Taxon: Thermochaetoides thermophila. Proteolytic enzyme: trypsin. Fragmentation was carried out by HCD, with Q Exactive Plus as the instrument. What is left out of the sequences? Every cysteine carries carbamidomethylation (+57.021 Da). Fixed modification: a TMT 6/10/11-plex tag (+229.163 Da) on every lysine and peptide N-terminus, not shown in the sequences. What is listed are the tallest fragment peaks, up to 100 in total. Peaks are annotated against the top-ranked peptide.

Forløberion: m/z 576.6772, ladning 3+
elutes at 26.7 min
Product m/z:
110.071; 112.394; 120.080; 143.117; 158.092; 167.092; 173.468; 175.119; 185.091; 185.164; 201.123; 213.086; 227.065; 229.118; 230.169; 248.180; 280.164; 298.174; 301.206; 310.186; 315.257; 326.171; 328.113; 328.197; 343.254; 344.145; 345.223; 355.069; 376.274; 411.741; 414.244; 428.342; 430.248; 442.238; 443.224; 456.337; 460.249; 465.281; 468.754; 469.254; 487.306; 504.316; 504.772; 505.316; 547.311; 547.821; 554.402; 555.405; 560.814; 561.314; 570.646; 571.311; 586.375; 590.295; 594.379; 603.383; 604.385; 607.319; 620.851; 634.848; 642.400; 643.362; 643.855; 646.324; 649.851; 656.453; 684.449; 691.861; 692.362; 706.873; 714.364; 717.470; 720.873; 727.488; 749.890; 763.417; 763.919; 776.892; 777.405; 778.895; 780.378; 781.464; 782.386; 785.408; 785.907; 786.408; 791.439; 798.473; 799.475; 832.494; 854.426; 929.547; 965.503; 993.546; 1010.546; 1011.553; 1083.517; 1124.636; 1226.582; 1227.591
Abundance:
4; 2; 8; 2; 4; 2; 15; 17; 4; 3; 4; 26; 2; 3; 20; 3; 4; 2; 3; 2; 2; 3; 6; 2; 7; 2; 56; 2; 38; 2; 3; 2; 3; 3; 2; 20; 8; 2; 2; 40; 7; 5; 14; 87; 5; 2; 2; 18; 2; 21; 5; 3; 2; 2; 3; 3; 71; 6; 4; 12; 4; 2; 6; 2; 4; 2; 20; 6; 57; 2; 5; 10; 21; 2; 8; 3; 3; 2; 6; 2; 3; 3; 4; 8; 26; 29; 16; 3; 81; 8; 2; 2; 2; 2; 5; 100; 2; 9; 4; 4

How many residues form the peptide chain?
11 amino acid residues.

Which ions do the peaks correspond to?
185.091 [DP-28 internal], 201.123 [VE-28 internal], 213.086 [DP internal], 229.118 [VE internal], 230.169 [intact tag], 315.257 [a1], 326.171 [PDI internal], 328.113 [DPD internal], 343.254 [b1], 344.145 [VED internal], 376.274 [y1], 428.342 [a2], 456.337 [b2], 465.281 [y6(2+)], 487.306 [y2-18], 505.316 [y2], 555.405 [b3], 586.375 [y3-18], 604.385 [y3], 656.453 [a4], 684.449 [b4], 717.470 [y4], 781.464 [b5-18], 799.475 [b5], 832.494 [y5], 929.547 [y6], 993.546 [b7-18], 1011.553 [b7], 1124.636 [b8]

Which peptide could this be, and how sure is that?
LIVEDPDIVEK
Posterior probability: 99%

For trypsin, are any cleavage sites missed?
No.

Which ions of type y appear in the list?
y1, y2, y3, y4, y5 and y6.

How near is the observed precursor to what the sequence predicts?
Calc. m/z 576.6780, error -1.4 ppm.

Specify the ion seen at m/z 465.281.
The m/z 465.281 peak is y6(2+), meaning the last 6 residues (PDIVEK), charge 2+.